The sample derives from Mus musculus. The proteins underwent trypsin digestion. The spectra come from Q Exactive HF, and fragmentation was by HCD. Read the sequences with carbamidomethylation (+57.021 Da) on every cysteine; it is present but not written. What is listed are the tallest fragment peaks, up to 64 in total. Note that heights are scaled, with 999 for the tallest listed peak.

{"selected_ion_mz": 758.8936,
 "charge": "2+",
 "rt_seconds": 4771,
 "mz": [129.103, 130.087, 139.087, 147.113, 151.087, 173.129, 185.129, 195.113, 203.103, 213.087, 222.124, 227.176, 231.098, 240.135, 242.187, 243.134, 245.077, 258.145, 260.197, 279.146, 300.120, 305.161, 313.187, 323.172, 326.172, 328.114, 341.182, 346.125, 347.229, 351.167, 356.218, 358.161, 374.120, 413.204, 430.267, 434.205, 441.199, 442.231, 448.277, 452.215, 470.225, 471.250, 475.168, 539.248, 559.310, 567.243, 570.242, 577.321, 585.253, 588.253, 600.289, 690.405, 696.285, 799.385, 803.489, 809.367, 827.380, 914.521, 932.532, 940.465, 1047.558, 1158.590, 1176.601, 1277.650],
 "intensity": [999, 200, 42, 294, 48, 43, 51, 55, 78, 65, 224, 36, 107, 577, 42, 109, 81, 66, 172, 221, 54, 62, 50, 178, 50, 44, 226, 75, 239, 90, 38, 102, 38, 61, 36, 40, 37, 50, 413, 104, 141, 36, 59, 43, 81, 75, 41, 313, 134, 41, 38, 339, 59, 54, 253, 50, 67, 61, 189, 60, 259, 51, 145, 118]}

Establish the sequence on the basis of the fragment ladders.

The neutral mass of the precursor (m/z 758.8936, 2+) is 1515.773 Da.

y series, reading in from the C-terminus, initial value water plus a proton (19.018):
y1 147.113: +128.095 = K
y2 260.197: +113.084 = L/I
y3 347.229: +87.032 = S
y4 448.277: +101.048 = T
y5 577.321: +129.044 = E
y6 690.405: +113.084 = L/I
y7 803.489: +113.084 = L/I
y8 932.532: +129.043 = E
y9 1047.558: +115.026 = D
y10 1176.601: +129.043 = E
y11 1277.650: +101.049 = T
Step from the final y ion to the whole peptide (MH+): 239.13 = a gap that this step does not resolve

b-ion ladder, read starting at the N-terminus, from a single proton (1.007):
b(n) 240.135: +239.128 = a gap that this step does not resolve
b(n) 341.182: +101.047 = T
b(n) 470.225: +129.043 = E
b(n) 585.253: +115.028 = D
b(n) 827.380: +242.127 = maybe E + L/I, or K + N; order not shown
b(n) 940.465: +113.085 = L/I

Combined: [239.128 Da]TEDELLETSLK. These steps give only the mass of each gap. L stands for leucine or isoleucine, which have the same mass.

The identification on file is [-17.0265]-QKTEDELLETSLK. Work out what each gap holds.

239.128 Da is [-17.0265]-QK, whose residues add up to 239.127.
Peptide mass: 1515.767 Da (calculated).

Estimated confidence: 0.99
Matched peaks:
y_1-H2O: 129.103
y_1-NH3: 130.087
y_1: 147.113
int TE-CO: 203.103
int TE-H2O: 213.087
b_2-H2O: 222.124
int LL: 227.176
int TE: 231.098
b_2: 240.135
y_2-H2O: 242.187
int EL: 243.134
int ED: 245.077
y_2: 260.197
a_3: 313.187
b_3-H2O: 323.172
int TED-H2O: 328.114
b_3: 341.182
int TED: 346.125
y_3: 347.229
int ELL: 356.218
int DEL: 358.161
int EDE: 374.120
y_4-H2O: 430.267
a_4: 442.231
y_4: 448.277
b_4-H2O: 452.215
b_4: 470.225
int DELL: 471.250
int TEDE: 475.168
y_5-H2O: 559.310
b_5-H2O: 567.243
y_5: 577.321
b_5: 585.253
y_6: 690.405
b_6-H2O: 696.285
a_7: 799.385
y_7: 803.489
b_7-H2O: 809.367
b_7: 827.380
y_8-H2O: 914.521
y_8: 932.532
b_8: 940.465
y_9: 1047.558
y_10-H2O: 1158.590
y_10: 1176.601
y_11: 1277.650